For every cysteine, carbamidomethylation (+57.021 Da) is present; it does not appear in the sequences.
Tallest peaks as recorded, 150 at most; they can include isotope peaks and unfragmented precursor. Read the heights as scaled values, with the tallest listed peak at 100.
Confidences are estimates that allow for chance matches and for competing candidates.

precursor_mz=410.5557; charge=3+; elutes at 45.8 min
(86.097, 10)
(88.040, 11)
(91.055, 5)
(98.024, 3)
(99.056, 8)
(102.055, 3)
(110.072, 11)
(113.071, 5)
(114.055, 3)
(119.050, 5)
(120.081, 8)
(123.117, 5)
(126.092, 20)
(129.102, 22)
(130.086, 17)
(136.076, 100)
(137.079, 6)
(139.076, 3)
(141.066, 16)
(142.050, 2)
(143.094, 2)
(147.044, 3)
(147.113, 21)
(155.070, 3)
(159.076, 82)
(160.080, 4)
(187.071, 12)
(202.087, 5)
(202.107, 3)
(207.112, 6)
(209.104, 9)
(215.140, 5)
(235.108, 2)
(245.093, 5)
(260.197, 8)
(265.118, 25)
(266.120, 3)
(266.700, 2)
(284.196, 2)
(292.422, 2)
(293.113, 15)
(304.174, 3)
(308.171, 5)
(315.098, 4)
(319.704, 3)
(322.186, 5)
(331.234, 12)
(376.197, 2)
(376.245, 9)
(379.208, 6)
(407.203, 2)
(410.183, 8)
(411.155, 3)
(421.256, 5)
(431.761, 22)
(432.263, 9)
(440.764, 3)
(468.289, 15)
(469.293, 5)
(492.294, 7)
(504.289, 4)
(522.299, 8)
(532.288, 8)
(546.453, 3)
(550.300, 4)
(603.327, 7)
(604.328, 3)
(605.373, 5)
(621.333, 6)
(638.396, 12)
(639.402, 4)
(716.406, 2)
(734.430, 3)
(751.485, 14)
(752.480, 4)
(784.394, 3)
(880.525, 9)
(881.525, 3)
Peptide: DAYELK[Acetyl]HALK (confident)
Intensity explained: 77%; Cleavages seen: 8 of 9; Protein: Annexin A5 (ANXA5, P08758); Protein positions: 92-101; Species: Homo sapiens; Measured neutral mass: 1228.645 Da; Termini: one end was not made by the enzyme; Order not fixed by the main ion series: D1-A2
Annotation: 86.10: imm L/I | 88.04: a1 | 102.06: imm E | 110.07: imm H | 126.09: imm K(ac)-NH3 | 129.10: y1-H2O | 130.09: y1-NH3 | 136.08: imm Y | 137.08: imm Y 13C | 147.11: y1 | 159.08: a2 | 160.08: a2 13C | 187.07: b2 | 207.11: AY-CO internal | 209.10: HA internal | 235.11: AY internal | 260.20: y2 | 265.12: YE-CO internal | 266.12: YE-CO internal 13C | 284.20: LK[Acetyl] internal | 293.11: YE internal | 308.17: K[Acetyl]H internal | 319.70: y5++ | 322.19: HAL internal | 331.23: y3 | 376.25: y6++ | 379.21: K[Acetyl]HA internal | 421.26: LK[Acetyl]H internal | 431.76: y7-H2O++ | 432.26: y7-H2O++ 13C | 440.76: y7++ | 468.29: y4 | 469.29: y4 13C | 492.29: LK[Acetyl]HA internal | 522.30: y8++ | 550.30: ELK[Acetyl]H internal | 638.40: y5 | 639.40: y5 13C | 751.49: y6 | 880.53: y7 | 881.53: y7 13C

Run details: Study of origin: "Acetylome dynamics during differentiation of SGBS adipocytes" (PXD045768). Species of origin: Homo sapiens. Protease: trypsin. Mass spectrometer used: Q Exactive HF.